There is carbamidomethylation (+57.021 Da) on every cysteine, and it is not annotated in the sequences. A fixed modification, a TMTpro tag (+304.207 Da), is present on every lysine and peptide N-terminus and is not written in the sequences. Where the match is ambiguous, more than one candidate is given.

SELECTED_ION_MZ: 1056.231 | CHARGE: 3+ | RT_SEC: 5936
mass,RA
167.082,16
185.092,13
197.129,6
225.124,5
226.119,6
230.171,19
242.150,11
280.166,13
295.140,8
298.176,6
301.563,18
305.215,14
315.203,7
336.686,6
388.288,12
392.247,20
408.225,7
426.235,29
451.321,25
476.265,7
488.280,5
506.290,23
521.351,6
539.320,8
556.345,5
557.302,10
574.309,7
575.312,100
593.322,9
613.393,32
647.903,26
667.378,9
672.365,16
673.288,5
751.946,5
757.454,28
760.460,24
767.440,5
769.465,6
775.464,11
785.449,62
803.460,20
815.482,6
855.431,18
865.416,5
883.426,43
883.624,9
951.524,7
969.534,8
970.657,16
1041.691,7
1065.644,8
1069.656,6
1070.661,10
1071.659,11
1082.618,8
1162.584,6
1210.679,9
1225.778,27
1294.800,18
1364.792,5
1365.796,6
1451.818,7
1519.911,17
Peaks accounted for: 575.31: b3-H3PO4, 785.45: b5-H3PO4, 883.43: b5, 613.39: y6++, 426.24: int(PSIQ), 1225.78: y6, 647.90: y7-H3PO4++, 451.32: y1, 760.46: y9-H3PO4++, 506.29: b2, 392.25: b1, 855.43: a5, 1294.80: y7-H3PO4, 1519.91: y9-H3PO4, 167.08: int(PS-H2O), 970.66: y3, 672.37: b4-H3PO4, 305.22: intact tag, 185.09: int(PS), 280.17: int(LPS-H2O), 775.46: int(PSASK), 242.15: int(IQ), 1210.68: b9-H3PO4, 667.38: int(PSIQLQ), 883.62: y2, 969.53: b7-H3PO4, 1082.62: b8-H3PO4, 539.32: int(PSIQL), 1041.69: y4, 1451.82: b11-H3PO4, 298.18: int(LPS), 1162.58: b8-H2O, 226.12: int(QP), 521.35: y4++, 865.42: b5-H2O, 673.29: b3, 488.28: b2-H2O
Candidate: SNS(ph)PLPSIQLQPQS(ph)PSASKK
Assignment confidence: 0.99
Other possibilities: none in contention
Mods: phosphorylation on S3 and phosphorylation on S14; Formula: C114[13C]21H229N29[15N]6O46P2; Matched intensity: 73%; Protein match: Protocadherin 1 (Pcdh1, F7BJK1); Location: 810-829; Observed mass: 3165.671 Da

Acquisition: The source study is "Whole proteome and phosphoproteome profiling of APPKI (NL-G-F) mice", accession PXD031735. Source organism: Mus musculus. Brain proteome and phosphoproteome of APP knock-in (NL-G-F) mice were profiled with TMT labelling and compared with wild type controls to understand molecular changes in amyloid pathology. Conditions of this sample: material: brain. Proteins were subjected to digestion with trypsin. The mass spectrometer used was Q Exactive HF, with HCD as the fragmentation method.